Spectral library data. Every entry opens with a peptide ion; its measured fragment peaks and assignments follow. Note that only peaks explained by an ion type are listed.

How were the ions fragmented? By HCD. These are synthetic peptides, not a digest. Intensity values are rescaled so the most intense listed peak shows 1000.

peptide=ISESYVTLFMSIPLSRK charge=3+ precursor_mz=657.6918
x: 102.055; height: 75; ion: imm. E
x: 120.081; height: 525; ion: imm. F
x: 129.102; height: 444; ion: y1-H2O
x: 130.086; height: 94; ion: y1-NH3
x: 136.076; height: 329; ion: imm. Y
x: 147.112; height: 153; ion: y1
x: 173.128; height: 440; ion: a2
x: 183.112; height: 134; ion: b2-H2O
x: 183.149; height: 162; ion: int IP-CO
x: 187.143; height: 102; ion: int TL-CO
x: 201.123; height: 407; ion: b2
x: 211.144; height: 127; ion: int IP
x: 215.138; height: 132; ion: int TL
x: 217.083; height: 162; ion: int SE
x: 223.107; height: 125; ion: int SY-CO
x: 233.165; height: 74; ion: int LF-CO
x: 251.103; height: 88; ion: int SY
x: 261.158; height: 71; ion: int LF
x: 286.103; height: 90; ion: int SES-H2O
x: 300.694; height: 125; ion: y5^2+
x: 304.114; height: 127; ion: int SES
x: 312.156; height: 61; ion: b3-H2O
x: 451.221; height: 60; ion: int SYVT
x: 503.330; height: 68; ion: y4
x: 583.363; height: 200; ion: y5-NH3
x: 600.382; height: 1000; ion: y5
x: 713.462; height: 98; ion: y6
x: 800.501; height: 419; ion: y7
x: 931.539; height: 392; ion: y8
x: 1078.606; height: 463; ion: y9
x: 1191.697; height: 197; ion: y10
x: 1292.736; height: 329; ion: y11
x: 1391.810; height: 71; ion: y12
Confidence: 99%

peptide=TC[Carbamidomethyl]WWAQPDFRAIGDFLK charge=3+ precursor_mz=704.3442
x: 120.081; height: 39; ion: imm. F
x: 129.102; height: 66; ion: y1-H2O
x: 130.086; height: 43; ion: y1-NH3
x: 147.113; height: 98; ion: y1
x: 159.092; height: 222; ion: imm. W
x: 200.102; height: 31; ion: int AQ
x: 234.090; height: 141; ion: a2
x: 260.197; height: 51; ion: y2
x: 262.085; height: 700; ion: b2
x: 319.122; height: 45; ion: int C[Carbamidomethyl]W-CO
x: 345.172; height: 85; ion: int WW-CO
x: 347.119; height: 48; ion: int C[Carbamidomethyl]W
x: 373.165; height: 94; ion: int WW
x: 386.182; height: 46; ion: int WAQ
x: 407.265; height: 120; ion: y3
x: 444.201; height: 51; ion: int WWA
x: 448.165; height: 168; ion: b3
x: 533.807; height: 226; ion: y9^2+
x: 572.261; height: 44; ion: int WWAQ
x: 579.314; height: 46; ion: y5
x: 606.250; height: 29; ion: a4
x: 617.321; height: 26; ion: y15^3+
x: 634.246; height: 30; ion: b4
x: 639.845; height: 427; ion: y11^2+
x: 670.662; height: 36; ion: y16^3+
x: 694.866; height: 70; ion: y12-H2O^2+
x: 695.364; height: 199; ion: y12-NH3^2+
x: 739.394; height: 717; ion: y13^2+
x: 823.923; height: 42; ion: y14-NH3^2+
x: 832.434; height: 847; ion: y14^2+
x: 916.964; height: 88; ion: y15-NH3^2+
x: 925.474; height: 1000; ion: y15^2+
x: 1066.609; height: 62; ion: y9
x: 1278.685; height: 210; ion: y11
x: 1477.776; height: 55; ion: y13
Confidence: 99%

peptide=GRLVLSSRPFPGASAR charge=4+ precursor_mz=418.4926
x: 112.087; height: 30; ion: imm. R-NH3
x: 120.081; height: 142; ion: imm. F
x: 131.082; height: 40; ion: int AS-CO
x: 155.082; height: 41; ion: int PG
x: 158.092; height: 92; ion: y1-NH3
x: 159.076; height: 36; ion: int AS
x: 167.098; height: 32; ion: y3^2+
x: 175.119; height: 256; ion: y1
x: 197.104; height: 97; ion: b2-NH3
x: 214.130; height: 135; ion: b2
x: 229.130; height: 63; ion: y2-NH3
x: 246.156; height: 104; ion: y2
x: 279.653; height: 116; ion: y6^2+
x: 299.219; height: 60; ion: a3
x: 310.188; height: 36; ion: b3-NH3
x: 316.161; height: 61; ion: y3-NH3
x: 327.213; height: 127; ion: b3
x: 331.172; height: 70; ion: int SSR
x: 333.188; height: 414; ion: y3
x: 386.214; height: 43; ion: y4-H2O
x: 398.287; height: 150; ion: a4
x: 404.225; height: 316; ion: y4
x: 426.282; height: 403; ion: b4
x: 435.270; height: 318; ion: b8^2+
x: 443.233; height: 49; ion: y5-H2O
x: 461.246; height: 680; ion: y5
x: 483.797; height: 123; ion: b9^2+
x: 511.372; height: 28; ion: a5
x: 523.282; height: 91; ion: y10^2+
x: 539.370; height: 66; ion: b5
x: 557.331; height: 1000; ion: b10^2+
x: 566.797; height: 446; ion: y11^2+
x: 623.339; height: 100; ion: y12^2+
x: 634.368; height: 410; ion: b12^2+
x: 802.422; height: 115; ion: y8
x: 852.509; height: 44; ion: b8-NH3
Confidence: 99%

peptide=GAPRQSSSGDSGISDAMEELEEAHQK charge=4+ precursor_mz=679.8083
x: 129.102; height: 172; ion: y1-H2O
x: 147.112; height: 78; ion: y1
x: 216.097; height: 92; ion: int QS
x: 226.118; height: 112; ion: b3
x: 260.087; height: 78; ion: int SGD
x: 472.215; height: 95; ion: b10^2+
x: 612.309; height: 99; ion: y5
x: 657.801; height: 142; ion: y11^2+
x: 684.345; height: 104; ion: b7
x: 715.315; height: 102; ion: y12^2+
x: 741.352; height: 159; ion: y6
x: 758.833; height: 1000; ion: y13^2+
x: 771.373; height: 171; ion: b8
x: 815.371; height: 286; ion: y14^2+
x: 843.885; height: 376; ion: y15^2+
x: 854.436; height: 153; ion: y7
x: 863.389; height: 341; ion: y24^3+
x: 887.402; height: 239; ion: y16^2+
x: 943.428; height: 188; ion: b10
x: 944.913; height: 119; ion: y17^2+
x: 983.478; height: 117; ion: y8
x: 1087.470; height: 154; ion: b12
Confidence: 99%